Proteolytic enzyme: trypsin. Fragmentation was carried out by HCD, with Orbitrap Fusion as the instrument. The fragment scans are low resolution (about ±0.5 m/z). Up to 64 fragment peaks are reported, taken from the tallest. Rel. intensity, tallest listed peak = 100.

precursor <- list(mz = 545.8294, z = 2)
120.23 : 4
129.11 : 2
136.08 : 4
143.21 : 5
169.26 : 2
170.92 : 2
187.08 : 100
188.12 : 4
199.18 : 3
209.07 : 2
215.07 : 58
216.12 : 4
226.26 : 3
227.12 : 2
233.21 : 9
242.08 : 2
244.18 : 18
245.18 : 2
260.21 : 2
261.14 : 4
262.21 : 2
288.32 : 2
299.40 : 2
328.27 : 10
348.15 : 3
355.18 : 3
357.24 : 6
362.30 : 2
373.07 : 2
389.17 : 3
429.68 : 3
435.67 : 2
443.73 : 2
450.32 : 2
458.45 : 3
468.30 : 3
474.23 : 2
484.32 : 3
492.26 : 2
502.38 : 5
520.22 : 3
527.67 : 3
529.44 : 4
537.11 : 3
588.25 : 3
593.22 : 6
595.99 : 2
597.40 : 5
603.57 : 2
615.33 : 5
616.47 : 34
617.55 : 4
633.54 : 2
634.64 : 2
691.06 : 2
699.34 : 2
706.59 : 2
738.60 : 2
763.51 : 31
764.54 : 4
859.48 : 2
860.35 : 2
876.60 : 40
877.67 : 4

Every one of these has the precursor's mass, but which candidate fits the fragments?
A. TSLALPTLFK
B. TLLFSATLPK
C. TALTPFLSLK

Answer: B
How many b and y ions match? 1 for A, 10 for B and 2 for C.

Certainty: confident
Fragment assignments: 244.18 -> y2, 357.24 -> y3, 458.45 -> y4, 529.44 -> y5, 616.47 -> y6, 763.51 -> y7, 876.60 -> y8, 215.07 -> b2, 328.27 -> b3, 633.54 -> b6, 226.26 -> y2-18, 615.33 -> b6-18, 187.08 -> a2, 120.23 -> imm. F, 617.55 -> y6 iso1, 764.54 -> y7 iso1, 877.67 -> y8 iso1